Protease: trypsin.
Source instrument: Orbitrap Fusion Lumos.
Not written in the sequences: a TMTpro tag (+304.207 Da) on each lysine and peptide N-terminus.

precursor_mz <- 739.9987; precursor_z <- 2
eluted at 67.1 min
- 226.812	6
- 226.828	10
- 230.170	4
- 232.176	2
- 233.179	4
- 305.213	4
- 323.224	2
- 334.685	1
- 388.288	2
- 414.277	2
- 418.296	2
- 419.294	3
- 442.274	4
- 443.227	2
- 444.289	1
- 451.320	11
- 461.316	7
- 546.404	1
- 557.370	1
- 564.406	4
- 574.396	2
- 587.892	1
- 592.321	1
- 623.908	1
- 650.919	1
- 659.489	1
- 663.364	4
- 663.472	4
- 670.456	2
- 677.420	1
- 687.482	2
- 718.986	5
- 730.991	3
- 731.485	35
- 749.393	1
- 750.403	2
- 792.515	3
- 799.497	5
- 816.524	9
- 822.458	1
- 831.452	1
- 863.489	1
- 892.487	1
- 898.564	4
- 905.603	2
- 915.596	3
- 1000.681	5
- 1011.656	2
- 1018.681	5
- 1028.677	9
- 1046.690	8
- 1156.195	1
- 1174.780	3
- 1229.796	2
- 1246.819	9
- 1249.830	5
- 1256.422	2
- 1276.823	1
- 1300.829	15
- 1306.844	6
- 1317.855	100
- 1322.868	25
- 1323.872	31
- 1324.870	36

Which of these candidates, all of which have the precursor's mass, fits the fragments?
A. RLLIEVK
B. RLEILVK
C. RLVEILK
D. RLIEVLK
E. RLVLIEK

Result: D, RLIEVLK. b and y ions matched: 8 for A, 8 for B, 8 for C, 12 for D and 6 for E.

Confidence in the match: good
Alternative assignments: RILEVLK [speculative]
Marked peaks for the leading candidate: [(731.49, "prec-NH3^2"), (451.32, "y1"), (816.52, "b4"), (1028.68, "b6"), (461.32, "b1"), (1000.68, "y6-H2O"), (1018.68, "y6"), (799.50, "b4-NH3"), (898.56, "b5-NH3"), (564.41, "y2"), (305.21, "intact tag"), (663.47, "y3"), (915.60, "b5"), (730.99, "prec-H2O^2"), (792.52, "y4"), (574.40, "b2"), (1011.66, "b6-NH3"), (670.46, "b3-NH3"), (687.48, "b3"), (905.60, "y5"), (546.40, "a2"), (659.49, "a3"), (557.37, "b2-NH3")]